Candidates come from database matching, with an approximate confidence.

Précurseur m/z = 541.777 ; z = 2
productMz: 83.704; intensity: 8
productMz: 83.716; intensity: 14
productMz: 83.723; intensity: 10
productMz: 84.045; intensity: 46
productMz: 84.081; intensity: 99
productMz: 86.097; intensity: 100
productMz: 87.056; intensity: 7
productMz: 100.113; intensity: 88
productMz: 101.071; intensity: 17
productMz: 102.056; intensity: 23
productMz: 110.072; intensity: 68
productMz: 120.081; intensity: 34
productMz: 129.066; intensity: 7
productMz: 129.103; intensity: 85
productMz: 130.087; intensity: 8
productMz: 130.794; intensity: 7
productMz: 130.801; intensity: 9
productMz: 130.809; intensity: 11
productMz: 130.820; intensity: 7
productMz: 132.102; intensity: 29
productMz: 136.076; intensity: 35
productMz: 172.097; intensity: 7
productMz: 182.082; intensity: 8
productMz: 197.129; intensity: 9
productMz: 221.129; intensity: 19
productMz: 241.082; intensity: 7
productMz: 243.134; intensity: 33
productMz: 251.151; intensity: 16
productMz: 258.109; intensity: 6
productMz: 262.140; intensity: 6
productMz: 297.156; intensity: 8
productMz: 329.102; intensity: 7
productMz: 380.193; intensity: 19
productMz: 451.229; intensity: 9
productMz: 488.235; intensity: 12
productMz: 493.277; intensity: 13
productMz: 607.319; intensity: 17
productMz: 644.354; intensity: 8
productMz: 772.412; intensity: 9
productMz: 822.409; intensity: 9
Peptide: LHEINSQEL (99%)
Modifications: none
Chemical formula: C46H75N13O17
Calculated mass: 1081.5404 Da
Intensity explained: 43%
Bonds covered: 6 of 8
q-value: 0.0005
Protein match: Nuclear pore complex protein Nup133 (NUP133, Q8WUM0)
Observed mass: 1081.539 Da
Stretches of unproven order: L1-H2, S6-Q7
Fragment annotation:
productMz: 83.704; intensity: 8; assignment: ?
productMz: 83.716; intensity: 14; assignment: ?
productMz: 83.723; intensity: 10; assignment: ?
productMz: 84.045; intensity: 46; assignment: Imm-E-H2O
productMz: 84.081; intensity: 99; assignment: ?
productMz: 86.097; intensity: 100; assignment: Imm-L/I
productMz: 87.056; intensity: 7; assignment: Imm-N
productMz: 100.113; intensity: 88; assignment: ?
productMz: 101.071; intensity: 17; assignment: Imm-Q
productMz: 102.056; intensity: 23; assignment: Imm-E
productMz: 110.072; intensity: 68; assignment: Imm-H
productMz: 120.081; intensity: 34; assignment: ?
productMz: 129.066; intensity: 7; assignment: ?
productMz: 129.103; intensity: 85; assignment: ?
productMz: 130.087; intensity: 8; assignment: ?
productMz: 130.794; intensity: 7; assignment: ?
productMz: 130.801; intensity: 9; assignment: ?
productMz: 130.809; intensity: 11; assignment: ?
productMz: 130.820; intensity: 7; assignment: ?
productMz: 132.102; intensity: 29; assignment: y1
productMz: 136.076; intensity: 35; assignment: ?
productMz: 172.097; intensity: 7; assignment: ?
productMz: 182.082; intensity: 8; assignment: ?
productMz: 197.129; intensity: 9; assignment: ?
productMz: 221.129; intensity: 19; assignment: ?
productMz: 241.082; intensity: 7; assignment: ?
productMz: 243.134; intensity: 33; assignment: y2-H2O
productMz: 251.151; intensity: 16; assignment: b2
productMz: 258.109; intensity: 6; assignment: ?
productMz: 262.140; intensity: 6; assignment: ?
productMz: 297.156; intensity: 8; assignment: ?
productMz: 329.102; intensity: 7; assignment: ?
productMz: 380.193; intensity: 19; assignment: b3
productMz: 451.229; intensity: 9; assignment: ?
productMz: 488.235; intensity: 12; assignment: ?
productMz: 493.277; intensity: 13; assignment: b4
productMz: 607.319; intensity: 17; assignment: b5
productMz: 644.354; intensity: 8; assignment: ?
productMz: 772.412; intensity: 9; assignment: ?
productMz: 822.409; intensity: 9; assignment: b7

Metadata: The biological material was derived from Homo sapiens. Recorded for this sample: material: leukemic blasts; clinical group: acute myeloid leukemia; extract: MHC class I peptides. The experiment did not involve protease digestion of the sample. The experiment used Q Exactive HF as its mass spectrometer.